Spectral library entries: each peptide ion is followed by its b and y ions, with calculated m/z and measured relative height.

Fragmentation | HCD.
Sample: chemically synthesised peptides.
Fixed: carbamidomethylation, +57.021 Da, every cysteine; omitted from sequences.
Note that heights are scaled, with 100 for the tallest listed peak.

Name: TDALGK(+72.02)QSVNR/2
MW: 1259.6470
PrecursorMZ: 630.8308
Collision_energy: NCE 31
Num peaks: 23
175.119 16 y1
217.082 50 b2
288.119 78 b3
289.162 10 y2
388.230 4 y3
393.703 2 b7(2+)
401.203 4 b4
430.733 2 y7(2+)
437.219 1 b8(2+)
458.225 3 b5
475.262 18 y4
487.275 6 y8(2+)
522.793 4 y9(2+)
580.307 1 y10(2+)
603.321 26 y5
658.341 2 b6
786.399 1 b7
803.437 14 y6
860.458 100 y7
873.431 1 b8
973.543 26 y8
1044.580 12 y9
1159.607 1 y10

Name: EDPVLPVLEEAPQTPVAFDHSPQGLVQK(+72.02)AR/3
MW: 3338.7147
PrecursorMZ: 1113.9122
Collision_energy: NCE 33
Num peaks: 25
175.119 36 y1
245.077 21 b2
246.156 5 y2
342.130 54 b3
441.198 62 b4
446.272 6 y3
554.282 70 b5
574.331 12 y4
673.399 10 y5
911.484 31 y16(2+)
962.008 20 y17(2+)
1068.616 76 y9
1074.563 100 y19(2+)
1110.082 32 y20(2+)
1155.648 43 y10
1174.603 17 y21(2+)
1239.125 11 y22(2+)
1277.627 18 b24(2+)
1292.707 41 y11
1295.667 26 y23(2+)
1393.727 59 y25(2+)
1407.734 17 y12
1554.802 10 y13
1625.839 7 y14
1821.961 25 y16

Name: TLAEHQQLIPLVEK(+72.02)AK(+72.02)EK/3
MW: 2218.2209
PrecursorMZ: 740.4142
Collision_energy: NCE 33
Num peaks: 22
147.113 14 y1
215.139 16 b2
276.155 5 y2
286.176 2 b3
404.701 14 b7(2+)
415.219 5 b4
438.737 3 y6(2+)
461.243 10 b8(2+)
476.271 16 y3
488.271 4 y7(2+)
547.309 22 y4
552.278 4 b5
593.340 39 y9(2+)
680.336 9 b6
747.425 17 y5
808.395 48 b7
876.467 35 y6
921.479 72 b8
975.536 46 y7
1034.563 42 b9
1088.620 14 y8
1185.672 100 y9

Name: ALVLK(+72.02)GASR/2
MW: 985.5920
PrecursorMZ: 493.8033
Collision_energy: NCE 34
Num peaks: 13
175.119 21 y1
185.128 69 b2
262.151 4 y2
284.197 29 b3
295.666 5 y5(2+)
333.188 4 y3
352.208 13 y6(2+)
390.210 71 y4
397.281 2 b4
401.743 3 y7(2+)
590.326 80 y5
703.410 100 y6
802.478 78 y7

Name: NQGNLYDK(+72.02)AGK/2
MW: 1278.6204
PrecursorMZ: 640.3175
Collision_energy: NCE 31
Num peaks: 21
147.113 15 y1
204.134 40 y2
243.109 81 b2
275.171 38 y3
300.130 15 b3
377.193 2 y6(2+)
414.173 12 b4
433.735 1 y7(2+)
475.287 41 y4
503.235 1 b8(2+)
527.257 11 b5
583.296 3 y10(2+)
590.314 52 y5
690.321 1 b6
753.378 87 y6
866.462 36 y7
980.505 26 y8
1037.526 100 y9
1076.501 1 b9
1133.522 1 b10
1165.585 1 y10

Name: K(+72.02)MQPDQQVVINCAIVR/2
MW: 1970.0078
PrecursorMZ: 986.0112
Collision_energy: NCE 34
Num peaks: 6
175.119 12 y1
274.187 2 y2
332.164 11 b2
458.309 2 y4
460.222 10 b3
1043.603 100 y9